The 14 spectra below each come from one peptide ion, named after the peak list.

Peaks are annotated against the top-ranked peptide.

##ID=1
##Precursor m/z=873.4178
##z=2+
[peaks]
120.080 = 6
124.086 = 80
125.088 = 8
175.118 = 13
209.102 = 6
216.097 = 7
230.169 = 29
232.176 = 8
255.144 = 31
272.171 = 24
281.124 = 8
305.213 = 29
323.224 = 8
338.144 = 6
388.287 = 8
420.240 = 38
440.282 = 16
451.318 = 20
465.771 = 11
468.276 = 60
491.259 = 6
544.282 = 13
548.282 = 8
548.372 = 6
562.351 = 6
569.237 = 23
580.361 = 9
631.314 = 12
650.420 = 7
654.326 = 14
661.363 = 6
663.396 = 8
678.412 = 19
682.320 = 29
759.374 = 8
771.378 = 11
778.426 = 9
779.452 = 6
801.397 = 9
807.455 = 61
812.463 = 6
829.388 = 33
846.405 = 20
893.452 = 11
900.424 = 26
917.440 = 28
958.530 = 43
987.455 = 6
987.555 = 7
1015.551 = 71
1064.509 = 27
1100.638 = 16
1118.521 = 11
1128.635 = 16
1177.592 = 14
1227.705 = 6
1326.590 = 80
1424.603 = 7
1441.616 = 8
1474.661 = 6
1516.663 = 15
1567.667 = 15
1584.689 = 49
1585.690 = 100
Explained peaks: 120.080: F immonium; 175.118: y1; 255.144: y2-NH3; 272.171: y2; 305.213: tag ion; 420.240: b1; 544.282: y5; 569.237: b2; 631.314: y6; 654.326: a3; 682.320: b3; 759.374: y7; 801.397: a4; 829.388: b4; 846.405: y8; 900.424: b5; 917.440: y9; 987.455: b6; 1064.509: y10; 1177.592: y11; 1326.590: y12; 1474.661: b11
What it could be:
1. [+304.2071]-DC[+45.9877]LFASQSGSQPR	90%

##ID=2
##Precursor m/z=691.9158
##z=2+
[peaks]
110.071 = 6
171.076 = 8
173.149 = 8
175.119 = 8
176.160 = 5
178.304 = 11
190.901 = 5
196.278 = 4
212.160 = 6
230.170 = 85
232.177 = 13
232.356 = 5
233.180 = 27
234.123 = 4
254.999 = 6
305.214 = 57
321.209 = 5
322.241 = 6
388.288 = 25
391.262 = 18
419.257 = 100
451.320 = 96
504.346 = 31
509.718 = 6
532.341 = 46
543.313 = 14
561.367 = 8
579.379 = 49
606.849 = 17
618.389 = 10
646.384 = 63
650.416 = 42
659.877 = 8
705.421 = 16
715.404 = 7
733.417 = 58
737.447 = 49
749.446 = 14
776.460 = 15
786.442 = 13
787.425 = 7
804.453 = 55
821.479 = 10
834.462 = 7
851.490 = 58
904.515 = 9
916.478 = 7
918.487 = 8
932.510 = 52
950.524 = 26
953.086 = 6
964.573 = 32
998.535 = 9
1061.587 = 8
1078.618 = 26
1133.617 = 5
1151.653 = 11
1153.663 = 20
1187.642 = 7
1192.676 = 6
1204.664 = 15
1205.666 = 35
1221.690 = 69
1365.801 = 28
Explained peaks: 305.214: tag ion; 391.262: a1; 419.257: b1; 451.320: y1; 504.346: a2; 532.341: b2; 561.367: y2-H2O; 579.379: y2; 618.389: a3; 646.384: b3; 650.416: y3; 705.421: a4; 715.404: b4-H2O; 733.417: b4; 737.447: y4; 776.460: a5; 786.442: b5-H2O; 787.425: b5-NH3; 804.453: b5; 834.462: y5-NH3; 851.490: y5; 904.515: a6; 932.510: b6; 964.573: y6
What it could be:
1. [TMTpro]-NLNSAQK[TMTpro]	99%
PTMs: a TMTpro tag on the N-terminus and a TMTpro tag on K7; Chemical formula: C47[13C]14H105N13[15N]4O18; Order not shown by the fragments: none

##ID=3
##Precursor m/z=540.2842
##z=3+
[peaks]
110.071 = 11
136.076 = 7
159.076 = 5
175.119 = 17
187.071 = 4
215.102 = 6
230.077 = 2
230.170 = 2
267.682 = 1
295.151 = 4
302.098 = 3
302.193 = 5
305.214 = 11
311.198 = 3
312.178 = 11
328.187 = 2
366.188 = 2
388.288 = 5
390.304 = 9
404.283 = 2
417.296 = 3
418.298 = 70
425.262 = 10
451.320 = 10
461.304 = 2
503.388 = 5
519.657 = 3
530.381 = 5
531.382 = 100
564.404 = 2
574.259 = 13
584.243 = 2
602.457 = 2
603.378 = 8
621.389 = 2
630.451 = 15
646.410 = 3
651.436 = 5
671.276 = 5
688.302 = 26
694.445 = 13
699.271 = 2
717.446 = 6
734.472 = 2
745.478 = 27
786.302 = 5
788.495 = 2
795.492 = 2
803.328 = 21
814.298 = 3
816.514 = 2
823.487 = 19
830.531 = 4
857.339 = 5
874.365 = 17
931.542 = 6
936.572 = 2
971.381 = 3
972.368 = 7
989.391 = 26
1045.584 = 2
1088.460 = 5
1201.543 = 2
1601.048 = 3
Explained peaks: 110.071: H immonium; 159.076: internal DA-CO; 175.119: y1; 187.071: internal DA; 215.102: internal VD; 230.077: internal DN; 295.151: y2-NH3; 302.098: internal DAD; 305.214: tag ion; 312.178: y2; 328.187: internal LVD; 390.304: a1; 418.298: b1; 425.262: y3; 503.388: a2; 531.382: b2; 574.259: y4; 602.457: a3; 630.451: b3; 671.276: y5-NH3; 688.302: y5; 745.478: b4; 786.302: y6-NH3; 803.328: y6; 816.514: b5; 857.339: y7-NH3; 874.365: y7; 931.542: b6; 971.381: y8-H2O; 972.368: y8-NH3; 989.391: y8; 1045.584: b7; 1088.460: y9; 1201.543: y10
What it could be:
1. [+304.2071]-LLVDADNC[+45.9877]LHR	90%

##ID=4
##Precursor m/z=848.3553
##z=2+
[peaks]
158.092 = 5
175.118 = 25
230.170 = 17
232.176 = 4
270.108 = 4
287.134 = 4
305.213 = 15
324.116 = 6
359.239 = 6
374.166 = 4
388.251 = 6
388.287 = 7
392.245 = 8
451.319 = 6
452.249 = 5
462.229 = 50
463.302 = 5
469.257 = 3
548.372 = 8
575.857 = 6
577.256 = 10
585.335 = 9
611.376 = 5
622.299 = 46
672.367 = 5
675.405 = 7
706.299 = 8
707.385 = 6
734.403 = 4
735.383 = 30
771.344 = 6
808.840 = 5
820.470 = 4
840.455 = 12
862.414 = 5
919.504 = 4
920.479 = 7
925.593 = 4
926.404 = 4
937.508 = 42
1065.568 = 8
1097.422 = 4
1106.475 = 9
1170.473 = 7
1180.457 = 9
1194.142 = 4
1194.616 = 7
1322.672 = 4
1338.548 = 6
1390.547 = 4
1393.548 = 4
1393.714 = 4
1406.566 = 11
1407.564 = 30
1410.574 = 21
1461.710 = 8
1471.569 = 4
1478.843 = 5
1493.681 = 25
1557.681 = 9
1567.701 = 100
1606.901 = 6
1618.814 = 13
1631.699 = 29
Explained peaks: 158.092: y1-NH3; 175.118: y1; 287.134: y2-NH3; 305.213: tag ion; 374.166: y3-NH3; 452.249: b1; 462.229: y4; 577.256: y5; 706.299: y6; 926.404: b5-CH4SO; 1097.422: y9; 1170.473: b7-CH4SO; 1180.457: y10-CH4SO
What it could be:
1. [+304.2071]-M[+15.9949]M[+15.9949]C[+45.9877]LEEDASER	90%

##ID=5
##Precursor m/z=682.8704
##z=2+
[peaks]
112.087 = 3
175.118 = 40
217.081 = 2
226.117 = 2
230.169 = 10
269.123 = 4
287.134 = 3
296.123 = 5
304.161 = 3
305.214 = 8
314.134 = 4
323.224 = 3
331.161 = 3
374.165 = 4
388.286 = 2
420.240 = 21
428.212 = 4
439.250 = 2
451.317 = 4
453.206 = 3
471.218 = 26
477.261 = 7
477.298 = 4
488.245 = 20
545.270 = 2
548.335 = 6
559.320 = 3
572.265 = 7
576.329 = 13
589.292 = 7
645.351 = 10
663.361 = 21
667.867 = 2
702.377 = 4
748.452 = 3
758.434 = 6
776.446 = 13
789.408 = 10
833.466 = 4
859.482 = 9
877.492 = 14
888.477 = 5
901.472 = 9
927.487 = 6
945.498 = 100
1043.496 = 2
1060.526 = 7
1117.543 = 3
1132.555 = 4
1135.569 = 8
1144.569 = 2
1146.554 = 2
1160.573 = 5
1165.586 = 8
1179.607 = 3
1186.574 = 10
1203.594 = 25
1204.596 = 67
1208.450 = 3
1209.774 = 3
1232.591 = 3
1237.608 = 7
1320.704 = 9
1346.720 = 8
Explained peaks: 112.087: R-NH3 immonium; 175.118: y1; 217.081: internal SE; 287.134: y2-NH3; 296.123: internal PSE-H2O; 304.161: y2; 305.214: tag ion; 314.134: internal PSE; 374.165: y3-NH3; 420.240: b1; 471.218: y4-NH3; 477.261: b2; 488.245: y4; 548.335: a3; 572.265: y5-NH3; 576.329: b3; 589.292: y5; 645.351: b4-H2O; 663.361: b4; 702.377: y6; 748.452: a5; 758.434: b5-H2O; 776.446: b5; 789.408: y7; 859.482: b6-H2O; 877.492: b6; 888.477: y8; 927.487: y9-H2O; 945.498: y9
What it could be:
1. [TMTpro]-DGVSITPSER	99%
PTMs: a TMTpro tag on the N-terminus; Chemical formula: C51[13C]7H98N14[15N]2O21; Order not shown by the fragments: P7-S8

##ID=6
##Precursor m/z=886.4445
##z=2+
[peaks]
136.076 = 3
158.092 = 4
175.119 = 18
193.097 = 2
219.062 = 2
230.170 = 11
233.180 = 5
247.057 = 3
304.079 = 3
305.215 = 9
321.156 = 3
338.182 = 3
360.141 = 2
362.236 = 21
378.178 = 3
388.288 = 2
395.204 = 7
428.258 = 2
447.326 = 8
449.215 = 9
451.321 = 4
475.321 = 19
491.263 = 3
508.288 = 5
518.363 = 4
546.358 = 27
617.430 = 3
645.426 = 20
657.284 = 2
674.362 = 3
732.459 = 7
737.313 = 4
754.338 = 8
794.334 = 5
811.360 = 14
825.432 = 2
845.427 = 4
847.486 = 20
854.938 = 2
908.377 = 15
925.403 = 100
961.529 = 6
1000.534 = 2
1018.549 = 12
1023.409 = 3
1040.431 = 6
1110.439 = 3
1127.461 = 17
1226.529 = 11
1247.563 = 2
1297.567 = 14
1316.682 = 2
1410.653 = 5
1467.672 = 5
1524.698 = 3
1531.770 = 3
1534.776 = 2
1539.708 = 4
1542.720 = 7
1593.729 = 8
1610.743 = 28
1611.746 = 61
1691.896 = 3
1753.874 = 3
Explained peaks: 136.076: Y immonium; 158.092: y1-NH3; 175.119: y1; 219.062: internal PC[+45.9877]-CO; 247.057: internal PC[+45.9877]; 304.079: internal GPC[+45.9877]; 305.215: tag ion; 321.156: y2-NH3; 338.182: y2; 360.141: internal PC[+45.9877]L; 362.236: b1; 378.178: y3-NH3; 395.204: y3; 447.326: a2; 475.321: b2; 491.263: y4-NH3; 508.288: y4; 518.363: a3; 546.358: b3; 617.430: a4; 645.426: b4; 657.284: y5; 732.459: b5; 737.313: y6-NH3; 754.338: y6; 794.334: y7-NH3; 811.360: y7; 847.486: b6; 908.377: y8-NH3; 925.403: y8; 961.529: b7; 1000.534: b8-H2O; 1018.549: b8; 1023.409: y9-NH3; 1040.431: y9; 1110.439: y10-NH3; 1127.461: y10; 1226.529: y11; 1247.563: b10-NH3; 1297.567: y12; 1410.653: y13
What it could be:
1. [+304.2071]-GLAVSDNGPC[+45.9877]LGYR	90%

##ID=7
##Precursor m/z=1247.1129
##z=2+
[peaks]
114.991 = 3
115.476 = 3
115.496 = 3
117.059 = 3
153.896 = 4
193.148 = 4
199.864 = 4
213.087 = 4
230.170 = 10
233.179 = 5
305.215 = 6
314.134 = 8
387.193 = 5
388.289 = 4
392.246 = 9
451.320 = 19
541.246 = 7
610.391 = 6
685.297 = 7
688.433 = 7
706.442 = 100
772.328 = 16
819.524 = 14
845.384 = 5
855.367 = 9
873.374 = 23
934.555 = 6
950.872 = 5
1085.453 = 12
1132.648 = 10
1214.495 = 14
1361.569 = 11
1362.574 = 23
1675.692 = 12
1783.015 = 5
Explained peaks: 213.087: internal PD; 305.215: tag ion; 314.134: internal TPD; 392.246: b1; 451.320: y1; 541.246: b2; 685.297: b4; 688.433: y4-H2O; 706.442: y4; 772.328: b5; 819.524: y5; 845.384: a6; 855.367: b6-H2O; 873.374: b6; 934.555: y6; 1085.453: b8; 1132.648: y8; 1214.495: b9; 1361.569: b10
What it could be:
1. [+304.2071]-SC[+45.9877]GSSTPDEFPTDIPGTK[+304.2071]	90%

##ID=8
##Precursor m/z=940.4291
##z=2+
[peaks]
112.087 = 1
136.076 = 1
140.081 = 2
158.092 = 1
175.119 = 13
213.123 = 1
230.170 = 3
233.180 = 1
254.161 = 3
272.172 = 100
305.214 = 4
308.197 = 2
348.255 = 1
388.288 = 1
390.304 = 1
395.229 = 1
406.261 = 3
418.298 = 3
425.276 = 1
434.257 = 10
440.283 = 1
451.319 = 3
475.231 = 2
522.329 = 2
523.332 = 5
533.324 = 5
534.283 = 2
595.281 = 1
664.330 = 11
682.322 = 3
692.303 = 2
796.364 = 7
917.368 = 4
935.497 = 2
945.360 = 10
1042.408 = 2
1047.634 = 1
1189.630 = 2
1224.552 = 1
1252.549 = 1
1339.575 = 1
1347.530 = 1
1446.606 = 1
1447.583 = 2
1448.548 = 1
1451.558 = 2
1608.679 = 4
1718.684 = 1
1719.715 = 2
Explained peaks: 112.087: R-NH3 immonium; 158.092: y1-NH3; 175.119: y1; 254.161: y2-H2O; 272.172: y2; 305.214: tag ion; 308.197: internal PPL; 395.229: internal PPLS; 406.261: a1; 434.257: b1; 533.324: b2; 682.322: b3; 796.364: b4; 917.368: a5; 935.497: y9; 945.360: b5; 1042.408: b6; 1224.552: a8; 1252.549: b8; 1339.575: b9; 1347.530: y12; 1446.606: y13; 1608.679: b12
What it could be:
1. [+304.2071]-EVC[+45.9877]NC[+45.9877]PPLSGPDPR	90%

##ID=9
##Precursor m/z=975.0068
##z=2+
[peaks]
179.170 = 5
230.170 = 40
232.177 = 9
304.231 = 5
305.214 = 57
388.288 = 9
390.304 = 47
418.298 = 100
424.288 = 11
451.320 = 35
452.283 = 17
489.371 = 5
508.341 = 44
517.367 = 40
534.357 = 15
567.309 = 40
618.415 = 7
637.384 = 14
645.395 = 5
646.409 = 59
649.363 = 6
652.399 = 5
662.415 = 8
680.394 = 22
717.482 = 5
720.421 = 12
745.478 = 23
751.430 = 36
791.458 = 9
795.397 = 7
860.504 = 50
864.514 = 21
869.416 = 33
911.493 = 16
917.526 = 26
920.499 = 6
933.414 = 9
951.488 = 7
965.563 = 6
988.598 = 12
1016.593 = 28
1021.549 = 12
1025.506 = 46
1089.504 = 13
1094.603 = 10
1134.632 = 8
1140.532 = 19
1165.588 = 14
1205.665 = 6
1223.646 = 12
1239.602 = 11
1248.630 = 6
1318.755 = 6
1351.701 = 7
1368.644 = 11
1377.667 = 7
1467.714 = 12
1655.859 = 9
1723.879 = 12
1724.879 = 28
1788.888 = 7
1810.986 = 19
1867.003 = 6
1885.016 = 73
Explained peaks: 305.214: tag ion; 390.304: a1; 418.298: b1; 451.320: y1; 618.415: a3; 646.409: b3; 717.482: a4; 745.478: b4; 860.504: b5; 1089.504: y6
What it could be:
1. [+304.2071]-ILDVDWC[+45.9877]TSDK[+304.2071]	90%

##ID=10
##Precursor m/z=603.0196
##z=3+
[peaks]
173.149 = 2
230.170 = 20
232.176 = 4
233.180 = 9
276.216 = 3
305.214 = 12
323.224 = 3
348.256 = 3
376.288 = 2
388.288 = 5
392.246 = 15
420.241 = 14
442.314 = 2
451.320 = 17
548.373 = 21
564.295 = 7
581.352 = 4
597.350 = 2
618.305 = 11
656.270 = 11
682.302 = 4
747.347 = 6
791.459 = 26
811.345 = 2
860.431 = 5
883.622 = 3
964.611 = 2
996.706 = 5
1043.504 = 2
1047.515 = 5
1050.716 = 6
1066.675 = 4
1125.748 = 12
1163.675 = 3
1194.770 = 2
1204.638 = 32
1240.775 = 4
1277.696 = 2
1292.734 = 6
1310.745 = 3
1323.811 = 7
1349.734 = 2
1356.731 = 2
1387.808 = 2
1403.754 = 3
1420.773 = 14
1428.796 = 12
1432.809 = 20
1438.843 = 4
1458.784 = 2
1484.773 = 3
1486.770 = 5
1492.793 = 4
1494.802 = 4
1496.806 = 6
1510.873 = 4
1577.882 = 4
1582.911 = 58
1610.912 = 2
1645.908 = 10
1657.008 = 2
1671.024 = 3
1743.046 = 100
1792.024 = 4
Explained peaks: 305.214: tag ion; 392.246: a1; 420.241: b1; 442.314: y2^2+; 451.320: y1; 597.350: prec-NH3^3+; 618.305: b3-CH4SO; 682.302: b3; 747.347: b4-CH4SO; 811.345: b4; 860.431: b5-CH4SO; 883.622: y2; 996.706: y3; 1125.748: y4; 1240.775: y5; 1292.734: b6-CH4SO; 1323.811: y6-CH4SO; 1356.731: b6; 1387.808: y6
What it could be:
1. [TMTpro]-DM[Oxidation]DELK[TMTpro]K[TMTpro]	90%
PTMs: a TMTpro tag on the N-terminus, oxidation on M2, a TMTpro tag on K6 and a TMTpro tag on K7; Chemical formula: C60[13C]21H138N12[15N]6O24S; Order not shown by the fragments: none

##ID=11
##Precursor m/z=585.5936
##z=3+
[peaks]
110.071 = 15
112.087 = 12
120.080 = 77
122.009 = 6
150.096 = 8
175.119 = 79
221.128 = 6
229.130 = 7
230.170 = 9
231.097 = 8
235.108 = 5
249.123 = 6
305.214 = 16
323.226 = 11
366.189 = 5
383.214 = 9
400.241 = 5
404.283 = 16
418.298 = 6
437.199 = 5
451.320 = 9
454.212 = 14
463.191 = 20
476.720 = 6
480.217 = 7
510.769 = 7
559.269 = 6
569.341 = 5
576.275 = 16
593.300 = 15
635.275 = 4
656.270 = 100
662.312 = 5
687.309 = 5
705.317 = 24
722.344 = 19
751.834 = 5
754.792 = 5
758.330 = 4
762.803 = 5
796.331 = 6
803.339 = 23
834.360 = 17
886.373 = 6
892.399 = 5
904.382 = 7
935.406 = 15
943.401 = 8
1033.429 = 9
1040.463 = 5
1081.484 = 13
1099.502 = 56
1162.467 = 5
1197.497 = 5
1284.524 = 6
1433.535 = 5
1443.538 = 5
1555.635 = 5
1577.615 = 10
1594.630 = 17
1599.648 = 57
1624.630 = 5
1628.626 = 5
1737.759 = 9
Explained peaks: 112.087: R-NH3 immonium; 120.080: F immonium; 175.119: y1; 221.128: internal FT-CO; 231.097: internal TE; 249.123: internal FT; 305.214: tag ion; 454.212: b1; 463.191: y3-NH3; 476.720: y7^2+; 480.217: y3; 576.275: y4-NH3; 593.300: y4; 656.270: b3; 705.317: y5-NH3; 722.344: y5; 803.339: b4; 834.360: y6-NH3; 886.373: b5-H2O; 904.382: b5; 935.406: y7-NH3; 1033.429: b6; 1081.484: y8-H2O; 1099.502: y8; 1162.467: b7; 1197.497: y9-NH3; 1284.524: y10-NH3
What it could be:
1. [+304.2071]-C[+45.9877]SDFTEEIC[+45.9877]RR	90%

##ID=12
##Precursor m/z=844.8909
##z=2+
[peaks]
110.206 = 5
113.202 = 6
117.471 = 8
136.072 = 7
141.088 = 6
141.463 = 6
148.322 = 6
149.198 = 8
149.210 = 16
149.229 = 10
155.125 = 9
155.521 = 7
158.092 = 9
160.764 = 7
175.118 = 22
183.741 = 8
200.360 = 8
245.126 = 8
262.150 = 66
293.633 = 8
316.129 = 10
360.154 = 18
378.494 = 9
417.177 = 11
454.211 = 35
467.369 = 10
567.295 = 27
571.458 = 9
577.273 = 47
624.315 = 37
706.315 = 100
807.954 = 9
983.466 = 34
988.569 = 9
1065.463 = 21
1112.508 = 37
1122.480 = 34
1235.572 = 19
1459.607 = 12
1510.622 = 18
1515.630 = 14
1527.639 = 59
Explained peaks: 158.092: y1-NH3; 175.118: y1; 245.126: y2-NH3; 262.150: y2; 316.129: internal EW; 360.154: internal PFD; 417.177: internal GPFD; 454.211: b1; 567.295: b2; 577.273: y4; 624.315: b3; 706.315: y5; 983.466: b6; 1065.463: y8; 1112.508: b7; 1122.480: y9; 1235.572: y10
What it could be:
1. [+304.2071]-C[+45.9877]LGPFDEWESR	90%

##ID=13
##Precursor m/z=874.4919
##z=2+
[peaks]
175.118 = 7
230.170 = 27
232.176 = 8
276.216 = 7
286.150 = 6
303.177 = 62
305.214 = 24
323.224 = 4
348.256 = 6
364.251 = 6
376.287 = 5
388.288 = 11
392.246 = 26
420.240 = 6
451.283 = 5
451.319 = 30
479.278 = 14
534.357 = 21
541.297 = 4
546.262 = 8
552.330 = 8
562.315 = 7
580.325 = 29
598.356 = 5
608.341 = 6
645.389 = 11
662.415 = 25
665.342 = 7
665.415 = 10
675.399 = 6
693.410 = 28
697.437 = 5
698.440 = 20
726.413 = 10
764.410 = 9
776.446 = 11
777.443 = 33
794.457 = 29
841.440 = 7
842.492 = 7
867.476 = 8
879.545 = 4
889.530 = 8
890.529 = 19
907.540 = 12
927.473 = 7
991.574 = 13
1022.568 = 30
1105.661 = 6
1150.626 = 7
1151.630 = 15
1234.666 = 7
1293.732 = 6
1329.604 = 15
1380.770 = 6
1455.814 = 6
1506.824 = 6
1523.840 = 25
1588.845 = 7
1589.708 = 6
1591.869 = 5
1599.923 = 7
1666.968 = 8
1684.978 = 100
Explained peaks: 305.214: tag ion; 364.251: a1; 392.246: b1; 451.283: a2; 451.319: y1; 479.278: b2; 534.357: y2-CH4SO; 552.330: a3; 562.315: b3-H2O; 580.325: b3; 598.356: y2; 662.415: y3-CH4SO; 665.415: a4; 675.399: b4-H2O; 693.410: b4; 726.413: y3; 776.446: b5-H2O; 777.443: y4-CH4SO; 794.457: b5; 841.440: y4; 842.492: prec-CH4SO^2+; 879.545: a6; 889.530: b6-H2O; 890.529: y5-CH4SO; 907.540: b6; 991.574: y6-CH4SO; 1022.568: b7; 1150.626: b8; 1151.630: y7-NH3
What it could be:
1. [TMTpro]-SSTITIDQM[Oxidation]K[TMTpro]	99%
PTMs: a TMTpro tag on the N-terminus, oxidation on M9 and a TMTpro tag on K10; Chemical formula: C62[13C]14H132N14[15N]4O25S; Order not shown by the fragments: none

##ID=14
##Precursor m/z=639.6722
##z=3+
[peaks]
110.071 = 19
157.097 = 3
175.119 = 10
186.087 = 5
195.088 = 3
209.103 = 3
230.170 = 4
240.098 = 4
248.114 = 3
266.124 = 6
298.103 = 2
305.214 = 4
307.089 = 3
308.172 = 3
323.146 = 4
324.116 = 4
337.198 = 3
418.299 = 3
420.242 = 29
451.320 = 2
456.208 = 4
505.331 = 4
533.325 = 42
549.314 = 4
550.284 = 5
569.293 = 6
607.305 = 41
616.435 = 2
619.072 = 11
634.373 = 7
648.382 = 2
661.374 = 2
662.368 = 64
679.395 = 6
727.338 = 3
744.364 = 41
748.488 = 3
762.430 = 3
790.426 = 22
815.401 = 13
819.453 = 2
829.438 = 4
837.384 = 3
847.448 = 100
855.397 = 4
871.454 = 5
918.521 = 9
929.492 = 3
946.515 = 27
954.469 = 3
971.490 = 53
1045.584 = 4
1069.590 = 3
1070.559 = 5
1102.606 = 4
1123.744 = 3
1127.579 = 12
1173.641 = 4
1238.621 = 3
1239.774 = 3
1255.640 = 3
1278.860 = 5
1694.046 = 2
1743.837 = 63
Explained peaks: 110.071: H immonium; 157.097: internal GV; 175.119: y1; 186.087: internal QG; 195.088: internal HG; 209.103: internal AH; 266.124: internal GAH; 305.214: tag ion; 307.089: y2-NH3; 308.172: internal HGL; 323.146: internal GAHG; 324.116: y2; 420.242: b1; 505.331: a2; 533.325: b2; 550.284: y4; 607.305: y5; 634.373: a3; 662.368: b3; 727.338: y6-NH3; 744.364: y6; 762.430: a4; 790.426: b4; 815.401: y7; 819.453: a5; 829.438: b5-H2O; 847.448: b5; 855.397: y8-NH3; 918.521: a6; 929.492: b6-NH3; 946.515: b6; 954.469: y9-NH3; 971.490: y9; 1045.584: b7; 1070.559: y10; 1102.606: b8; 1127.579: y11; 1173.641: b9; 1238.621: y12-NH3; 1255.640: y12
What it could be:
1. [+304.2071]-DLEQGVVGAHGLLC[+45.9877]R	90%

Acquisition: The analysed material came from Mus musculus. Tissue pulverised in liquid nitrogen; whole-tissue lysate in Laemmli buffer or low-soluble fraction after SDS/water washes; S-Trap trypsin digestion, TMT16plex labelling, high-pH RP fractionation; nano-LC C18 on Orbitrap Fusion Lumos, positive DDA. Proteolysis: trypsin. Instrument: Orbitrap Fusion Lumos.